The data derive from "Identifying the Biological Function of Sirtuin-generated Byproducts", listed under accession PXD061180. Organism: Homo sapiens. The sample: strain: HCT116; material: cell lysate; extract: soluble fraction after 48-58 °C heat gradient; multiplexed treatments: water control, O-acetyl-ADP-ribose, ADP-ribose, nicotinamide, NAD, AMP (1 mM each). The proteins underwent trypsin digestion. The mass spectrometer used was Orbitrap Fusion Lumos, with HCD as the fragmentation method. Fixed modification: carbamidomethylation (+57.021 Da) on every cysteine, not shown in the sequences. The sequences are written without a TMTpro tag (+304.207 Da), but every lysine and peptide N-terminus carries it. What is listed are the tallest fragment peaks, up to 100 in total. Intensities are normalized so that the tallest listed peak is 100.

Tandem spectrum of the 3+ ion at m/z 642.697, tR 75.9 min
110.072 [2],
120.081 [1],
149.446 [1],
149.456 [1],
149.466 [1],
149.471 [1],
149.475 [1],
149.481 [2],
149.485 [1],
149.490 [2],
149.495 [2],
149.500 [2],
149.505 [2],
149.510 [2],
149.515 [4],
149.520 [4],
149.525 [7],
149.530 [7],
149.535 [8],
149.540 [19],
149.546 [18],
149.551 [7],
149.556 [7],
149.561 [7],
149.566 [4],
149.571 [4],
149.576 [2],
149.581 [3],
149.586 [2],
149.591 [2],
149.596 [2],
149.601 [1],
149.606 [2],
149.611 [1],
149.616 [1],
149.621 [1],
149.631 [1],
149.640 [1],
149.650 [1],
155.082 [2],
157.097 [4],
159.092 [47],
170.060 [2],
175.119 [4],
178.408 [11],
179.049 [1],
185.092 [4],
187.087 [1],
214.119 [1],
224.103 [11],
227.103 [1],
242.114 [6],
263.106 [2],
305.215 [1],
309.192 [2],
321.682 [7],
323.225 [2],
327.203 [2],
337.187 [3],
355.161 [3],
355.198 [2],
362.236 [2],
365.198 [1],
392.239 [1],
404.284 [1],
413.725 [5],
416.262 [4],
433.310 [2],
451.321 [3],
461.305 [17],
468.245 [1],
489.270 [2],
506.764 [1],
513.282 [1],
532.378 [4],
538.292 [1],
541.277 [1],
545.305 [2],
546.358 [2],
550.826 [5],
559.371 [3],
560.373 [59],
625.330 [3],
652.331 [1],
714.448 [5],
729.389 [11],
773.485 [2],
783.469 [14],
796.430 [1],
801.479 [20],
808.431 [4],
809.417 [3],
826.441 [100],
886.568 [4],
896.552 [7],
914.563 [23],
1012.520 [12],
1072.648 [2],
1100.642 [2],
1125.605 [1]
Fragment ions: 175.119: y1, 416.262: y3, 545.305: y4, 321.682: y5^2, 729.389: y6, 365.198: y6^2, 826.441: y7, 413.725: y7^2, 1012.520: y8, 506.764: y8^2, 1125.605: y9, 362.236: b1, 461.305: b2, 560.373: b3, 714.448: b5, 801.479: b6, 914.563: b7, 1100.642: b8, 625.330: y5-NH3, 808.431: y7-H2O, 809.417: y7-NH3, 783.469: b6-H2O, 896.552: b7-H2O, 433.310: a2, 532.378: a3, 773.485: a6, 886.568: a7, 1072.648: a8, 155.082: int(PG), 157.097: int(PS-CO), 185.092: int(PS), 224.103: int(PGS-H2O), 227.103: int(PE), 242.114: int(PGS), 355.161: int(PEQ), 355.198: int(PGSL), 468.245: int(PEQL), 541.277: int(PGSLW), 652.331: int(PSPEQL), 159.092: immonium W, 305.215: cleaved tag
First choice: GVVPGSLWPSPEQLR - confident
Mods: only the fixed ones | Molecular formula: C82[13C]7H141N21[15N]2O24 | Explained intensity: 68% | Backbone bonds with an ion: 12 of 14 | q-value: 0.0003 | Protein match: Large ribosomal subunit protein mL64 (GADD45GIP1, Q8TAE8) | Measured neutral mass: 1925.069 Da | Termini: one end was not made by the enzyme | Stretches of unproven order: P4-G5, Q13-L14